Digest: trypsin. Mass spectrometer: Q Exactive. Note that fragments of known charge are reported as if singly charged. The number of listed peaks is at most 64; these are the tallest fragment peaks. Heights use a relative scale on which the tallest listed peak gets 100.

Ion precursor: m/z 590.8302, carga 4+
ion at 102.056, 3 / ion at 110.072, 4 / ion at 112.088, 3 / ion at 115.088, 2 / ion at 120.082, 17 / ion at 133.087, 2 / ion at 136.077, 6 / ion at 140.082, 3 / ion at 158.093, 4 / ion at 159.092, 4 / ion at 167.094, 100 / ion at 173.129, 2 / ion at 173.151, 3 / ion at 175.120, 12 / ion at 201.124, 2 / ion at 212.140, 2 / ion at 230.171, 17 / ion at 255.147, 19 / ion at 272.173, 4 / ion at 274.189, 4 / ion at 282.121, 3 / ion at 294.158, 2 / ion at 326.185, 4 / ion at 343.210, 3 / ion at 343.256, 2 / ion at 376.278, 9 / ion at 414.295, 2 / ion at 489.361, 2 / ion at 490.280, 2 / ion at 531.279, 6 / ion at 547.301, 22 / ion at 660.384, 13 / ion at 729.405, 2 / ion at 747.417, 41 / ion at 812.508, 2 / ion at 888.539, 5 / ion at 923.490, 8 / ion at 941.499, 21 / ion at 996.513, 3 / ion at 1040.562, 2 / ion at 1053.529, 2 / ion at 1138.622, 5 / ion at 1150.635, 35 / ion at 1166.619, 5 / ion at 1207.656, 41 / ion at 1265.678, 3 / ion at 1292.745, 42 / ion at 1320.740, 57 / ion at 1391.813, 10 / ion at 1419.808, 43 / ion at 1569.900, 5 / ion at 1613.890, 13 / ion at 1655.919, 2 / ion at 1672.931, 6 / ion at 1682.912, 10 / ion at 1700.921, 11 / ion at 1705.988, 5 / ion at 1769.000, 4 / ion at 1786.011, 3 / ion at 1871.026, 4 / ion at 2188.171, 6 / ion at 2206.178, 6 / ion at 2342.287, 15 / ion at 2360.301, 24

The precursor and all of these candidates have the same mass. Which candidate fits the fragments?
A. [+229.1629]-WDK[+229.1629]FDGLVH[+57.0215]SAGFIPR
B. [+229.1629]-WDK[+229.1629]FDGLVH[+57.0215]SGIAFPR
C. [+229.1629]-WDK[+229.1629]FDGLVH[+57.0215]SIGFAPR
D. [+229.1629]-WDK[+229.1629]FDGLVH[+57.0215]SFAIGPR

Candidate C.

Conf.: very likely
Fragment assignments: immonium H (110.07); immonium R-17 (112.09); immonium F (120.08); y1-17 (158.09); immonium W (159.09); internal SI-28 (173.13); y1 (175.12); internal SI (201.12); intact tag (230.17); y2-17 (255.15); y2 (272.17); internal H[+57.0215]S (282.12); internal VH[+57.0215] (294.16); y3-17 (326.19); y3 (343.21); y4 (490.28); b2 (531.28); y5 (547.30); y6 (660.38); b15(3+) (729.41); y7 (747.42); b3 (888.54); y8-18 (923.49); y8 (941.50); y9 (1040.56); b5 (1150.64); b6 (1207.66); a7 (1292.75); b7 (1320.74); a8 (1391.81); b8 (1419.81); b9 (1613.89); a10 (1672.93); b10-18 (1682.91); b10 (1700.92); b12 (1871.03); precursor (2360.30)